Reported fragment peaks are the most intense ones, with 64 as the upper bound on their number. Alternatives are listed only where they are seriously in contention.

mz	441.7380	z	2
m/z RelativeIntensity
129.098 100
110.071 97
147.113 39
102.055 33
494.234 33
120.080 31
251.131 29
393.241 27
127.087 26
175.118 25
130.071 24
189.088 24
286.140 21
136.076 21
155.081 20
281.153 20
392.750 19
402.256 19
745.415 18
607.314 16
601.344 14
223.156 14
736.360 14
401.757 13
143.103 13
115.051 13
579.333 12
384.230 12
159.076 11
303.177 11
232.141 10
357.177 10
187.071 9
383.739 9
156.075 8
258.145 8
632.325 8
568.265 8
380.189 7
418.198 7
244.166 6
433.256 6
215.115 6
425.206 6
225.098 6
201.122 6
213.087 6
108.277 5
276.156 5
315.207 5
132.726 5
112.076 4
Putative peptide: HLENIEK (firm, 98%)
Formula: C38H63N11O13
Precursor error: +0.9 ppm
Explained intensity: 33%
Neutral mass: 881.461 Da
Residues whose order the peaks leave open: none
Fragment annotation:
102.055: Imm-E
110.071: Imm-H
147.113: y1
223.156: a2
258.145: y2-H2O
276.156: y2
357.177: int(LEN)
380.189: b3
494.234: b4
607.314: b5
632.325: y5
736.360: b6
745.415: y6

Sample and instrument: Digest: trypsin.